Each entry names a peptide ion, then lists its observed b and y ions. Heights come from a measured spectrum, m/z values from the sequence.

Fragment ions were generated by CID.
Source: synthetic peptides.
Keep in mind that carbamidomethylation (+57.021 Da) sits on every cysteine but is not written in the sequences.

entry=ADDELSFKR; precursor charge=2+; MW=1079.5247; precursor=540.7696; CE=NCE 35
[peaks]
175.119=1200 <y1>
187.071=300 <b2>
302.098=1100 <b3>
303.214=700 <y2>
325.703=600 <y5++>
390.224=2100 <y6++>
431.141=1000 <b4>
447.738=10000 <y7++>
450.282=1300 <y3>
505.251=2100 <y8++>
537.314=300 <y4>
631.257=200 <b6>
650.398=3401 <y5>
778.325=100 <b7>
779.441=1000 <y6>
894.468=900 <y7>
906.420=100 <b8>

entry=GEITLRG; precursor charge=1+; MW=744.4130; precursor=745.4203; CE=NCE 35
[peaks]
232.140=200 <y2>
300.155=400 <b3>
345.224=300 <y3>
401.203=800 <b4>
446.272=200 <y4>
514.287=600 <b5>
559.356=10000 <y5>
670.388=3101 <b6>
688.399=900 <y6>

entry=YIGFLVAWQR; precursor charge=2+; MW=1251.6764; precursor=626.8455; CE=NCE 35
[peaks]
277.155=1600 <b2>
303.178=800 <y2>
334.176=800 <b3>
386.727=100 <y6++>
460.261=300 <y7++>
481.245=1899 <b4>
488.772=300 <y8++>
489.257=4299 <y3>
545.314=500 <y9++>
560.294=6099 <y4>
594.329=2700 <b5>
659.362=5801 <y5>
693.397=3101 <b6>
764.434=2000 <b7>
772.446=5000 <y6>
919.515=800 <y7>
950.513=800 <b8>
976.536=10000 <y8>
1078.572=700 <b9>

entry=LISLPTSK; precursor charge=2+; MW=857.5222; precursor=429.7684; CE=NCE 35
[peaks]
227.175=2900 <b2>
314.207=200 <b3>
545.329=200 <y5>
632.361=10000 <y6>
745.445=200 <y7>

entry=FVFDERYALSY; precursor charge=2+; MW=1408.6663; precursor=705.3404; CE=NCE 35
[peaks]
247.144=1899 <b2>
269.113=4099 <y2>
382.197=800 <y3>
394.213=600 <b3>
453.234=300 <y4>
479.227=300 <b7++>
509.239=800 <b4>
514.745=400 <b8++>
571.287=1200 <b9++>
582.272=10000 <y9++>
614.803=6802 <b10++>
616.298=800 <y5>
631.806=500 <y10++>
638.282=800 <b5>
772.399=1300 <y6>
794.383=700 <b6>
901.441=1200 <y7>
957.446=900 <b7>
1016.468=3301 <y8>
1028.484=2400 <b8>
1141.568=7002 <b9>
1163.537=6201 <y9>
1228.600=1100 <b10>

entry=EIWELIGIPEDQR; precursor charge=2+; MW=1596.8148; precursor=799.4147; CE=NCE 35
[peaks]
303.178=100 <y2>
418.204=200 <y3>
429.213=100 <b3>
558.256=300 <b4>
585.312=100 <y10++>
644.300=10000 <y5>
671.340=700 <b5>
678.351=200 <y11++>
757.384=1100 <y6>
784.424=2300 <b6>
814.405=3201 <y7>
841.445=1801 <b7>
927.489=700 <y8>
954.529=6499 <b8>
1040.573=300 <y9>

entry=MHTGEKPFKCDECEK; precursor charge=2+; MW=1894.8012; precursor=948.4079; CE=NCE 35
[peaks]
269.107=400 <b2>
370.154=500 <b3>
427.176=300 <b4>
436.186=1100 <y3>
528.768=600 <b9++>
556.218=2000 <b5>
565.229=2100 <y4>
606.755=200 <y9++>
666.297=1100 <b11++>
670.802=500 <y10++>
680.256=1400 <y5>
684.313=2800 <b6>
730.818=100 <b12++>
763.834=200 <y12++>
781.366=200 <b7>
810.834=500 <b13++>
814.358=3899 <y13++>
840.286=1801 <y6>
875.355=2300 <b14++>
928.435=1400 <b8>
968.381=700 <y7>
1056.530=400 <b9>
1115.450=200 <y8>
1212.502=10000 <y9>
1216.560=500 <b10>
1331.587=2600 <b11>
1340.597=2700 <y10>
1460.630=1200 <b12>
1526.661=1200 <y12>
1620.660=300 <b13>
1627.709=1400 <y13>

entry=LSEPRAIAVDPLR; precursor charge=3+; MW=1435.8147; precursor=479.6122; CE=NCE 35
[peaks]
175.119=100 <y1>
193.132=400 <y3++>
201.123=1400 <b2>
250.645=300 <y4++>
288.203=200 <y2>
300.179=1100 <y5++>
327.682=200 <b6++>
330.166=400 <b3>
335.698=500 <y6++>
384.224=1600 <b7++>
385.256=6099 <y3>
419.743=2300 <b8++>
469.277=1500 <b9++>
500.283=4700 <y4>
505.809=100 <y9++>
526.790=2200 <b10++>
554.335=8101 <y10++>
599.351=2400 <y5>
618.857=10000 <y11++>
654.357=500 <b6>
662.373=6499 <y12++>
670.388=2500 <y6>
767.441=1000 <b7>
838.478=1801 <b8>
937.547=200 <b9>